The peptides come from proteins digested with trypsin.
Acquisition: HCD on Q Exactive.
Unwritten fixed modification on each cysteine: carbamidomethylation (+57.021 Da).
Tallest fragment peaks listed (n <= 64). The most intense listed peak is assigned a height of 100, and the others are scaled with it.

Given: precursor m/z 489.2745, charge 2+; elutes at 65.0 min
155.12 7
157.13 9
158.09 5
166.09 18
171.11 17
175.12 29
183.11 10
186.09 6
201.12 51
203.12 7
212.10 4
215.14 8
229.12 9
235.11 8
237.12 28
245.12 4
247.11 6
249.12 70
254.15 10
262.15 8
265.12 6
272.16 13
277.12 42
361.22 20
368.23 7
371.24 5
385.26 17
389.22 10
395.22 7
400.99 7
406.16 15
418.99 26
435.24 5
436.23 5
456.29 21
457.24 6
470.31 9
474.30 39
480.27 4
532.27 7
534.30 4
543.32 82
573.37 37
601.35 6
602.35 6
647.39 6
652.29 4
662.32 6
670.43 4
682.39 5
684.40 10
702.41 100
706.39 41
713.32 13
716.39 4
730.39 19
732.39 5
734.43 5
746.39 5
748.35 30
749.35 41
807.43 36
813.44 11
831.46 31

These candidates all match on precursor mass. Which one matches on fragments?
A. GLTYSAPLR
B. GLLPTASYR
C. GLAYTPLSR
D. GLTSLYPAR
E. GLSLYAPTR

A
Matched ions (b and y): 8 for A, 3 for B, 5 for C, 6 for D and 4 for E.

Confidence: 0.99
Fragment matches: 158.09 is y1-NH3, 171.11 is b2, 175.12 is y1, 254.15 is b3-H2O, 272.16 is b3, 368.23 is y3-NH3, 385.26 is y3, 395.22 is y7-H2O²⁺, 456.29 is y4, 480.27 is precursor-H2O²⁺, 543.32 is y5, 706.39 is y6, 807.43 is y7
Probably co-isolated: FEEVIVSR/2 at m/z 489.77, with 262.15 is y2, 277.12 is b2, 361.22 is y3, 406.16 is b3, 474.30 is y4, 573.37 is y5, 702.41 is y6, 831.46 is y7